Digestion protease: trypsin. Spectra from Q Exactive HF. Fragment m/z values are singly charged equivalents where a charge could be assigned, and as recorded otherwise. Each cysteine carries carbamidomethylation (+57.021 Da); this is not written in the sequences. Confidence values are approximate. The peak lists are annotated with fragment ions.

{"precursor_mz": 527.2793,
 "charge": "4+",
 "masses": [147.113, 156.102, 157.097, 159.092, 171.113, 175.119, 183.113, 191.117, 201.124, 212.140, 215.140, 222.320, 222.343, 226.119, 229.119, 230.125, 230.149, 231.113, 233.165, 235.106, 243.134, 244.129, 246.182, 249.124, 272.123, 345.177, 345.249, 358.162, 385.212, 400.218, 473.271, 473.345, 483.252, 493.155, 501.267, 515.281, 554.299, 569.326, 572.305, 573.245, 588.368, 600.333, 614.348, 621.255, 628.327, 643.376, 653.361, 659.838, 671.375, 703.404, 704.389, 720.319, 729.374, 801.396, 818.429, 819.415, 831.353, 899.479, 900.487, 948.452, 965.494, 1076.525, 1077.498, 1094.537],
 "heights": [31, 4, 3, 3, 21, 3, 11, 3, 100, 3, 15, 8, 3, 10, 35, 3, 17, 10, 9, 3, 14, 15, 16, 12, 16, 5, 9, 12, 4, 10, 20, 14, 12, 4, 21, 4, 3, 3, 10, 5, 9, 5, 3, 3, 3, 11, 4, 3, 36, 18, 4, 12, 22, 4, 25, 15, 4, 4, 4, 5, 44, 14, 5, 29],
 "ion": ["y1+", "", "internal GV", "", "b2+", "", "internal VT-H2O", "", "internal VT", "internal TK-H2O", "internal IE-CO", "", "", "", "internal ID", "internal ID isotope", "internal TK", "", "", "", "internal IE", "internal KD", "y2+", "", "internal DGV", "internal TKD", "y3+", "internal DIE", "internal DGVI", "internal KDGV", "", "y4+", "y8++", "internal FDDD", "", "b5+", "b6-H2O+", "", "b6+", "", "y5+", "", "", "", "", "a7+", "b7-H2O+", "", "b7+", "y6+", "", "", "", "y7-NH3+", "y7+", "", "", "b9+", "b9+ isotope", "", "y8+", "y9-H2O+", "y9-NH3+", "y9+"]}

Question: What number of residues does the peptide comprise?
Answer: Residue count: 19.

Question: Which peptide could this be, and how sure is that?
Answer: AVTKDGVIDIEFDDDKVVK (high, 99%)